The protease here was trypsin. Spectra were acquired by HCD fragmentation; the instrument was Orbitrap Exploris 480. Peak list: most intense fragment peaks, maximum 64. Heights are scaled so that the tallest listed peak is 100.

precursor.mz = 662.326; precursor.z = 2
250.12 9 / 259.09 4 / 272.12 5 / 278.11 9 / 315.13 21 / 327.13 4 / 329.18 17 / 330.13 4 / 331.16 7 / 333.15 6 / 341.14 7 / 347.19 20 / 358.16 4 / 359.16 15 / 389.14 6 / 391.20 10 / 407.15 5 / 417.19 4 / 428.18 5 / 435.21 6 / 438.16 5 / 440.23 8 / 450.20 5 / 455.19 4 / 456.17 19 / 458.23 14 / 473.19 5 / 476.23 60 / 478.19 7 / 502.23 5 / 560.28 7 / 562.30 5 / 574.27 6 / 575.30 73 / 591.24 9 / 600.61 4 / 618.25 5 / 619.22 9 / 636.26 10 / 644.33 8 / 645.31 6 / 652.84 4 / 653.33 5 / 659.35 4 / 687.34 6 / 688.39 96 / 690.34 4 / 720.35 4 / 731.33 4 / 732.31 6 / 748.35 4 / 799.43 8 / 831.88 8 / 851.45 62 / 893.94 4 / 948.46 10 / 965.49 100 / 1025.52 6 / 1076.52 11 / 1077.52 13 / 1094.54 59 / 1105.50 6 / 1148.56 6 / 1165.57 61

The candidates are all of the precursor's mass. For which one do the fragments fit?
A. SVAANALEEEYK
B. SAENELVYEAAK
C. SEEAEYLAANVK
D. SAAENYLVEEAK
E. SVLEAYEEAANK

It is D, SAAENYLVEEAK. Count the b and y ions that match: 1 for A, 1 for B, 0 for C, 11 for D and 1 for E.

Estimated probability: 0.99
Fragment matches:
- y8, 965.49
- y6, 688.39
- y5, 575.30
- y7, 851.45
- y10, 1165.57
- y4, 476.23
- y9, 1094.54
- AEN internal, 315.13
- y3, 347.19
- b5-NH3, 456.17
- y3-H2O, 329.18
- b4, 359.16
- y4-H2O, 458.23
- y9-NH3, 1077.52
- y9-H2O, 1076.52
- NYL internal, 391.20
- y8-NH3, 948.46
- b6, 636.26
- NY-CO internal, 250.12
- NY internal, 278.11
- a4, 331.16
- AENY internal, 478.19
- b4-H2O, 341.14
- b7-NH3, 732.31
- y10-NH3, 1148.56
- b6-H2O, 618.25
- b5, 473.19
- AAE internal, 272.12
- VEE internal, 358.16
- b5-H2O, 455.19
- EE internal, 259.09
- EEA internal, 330.13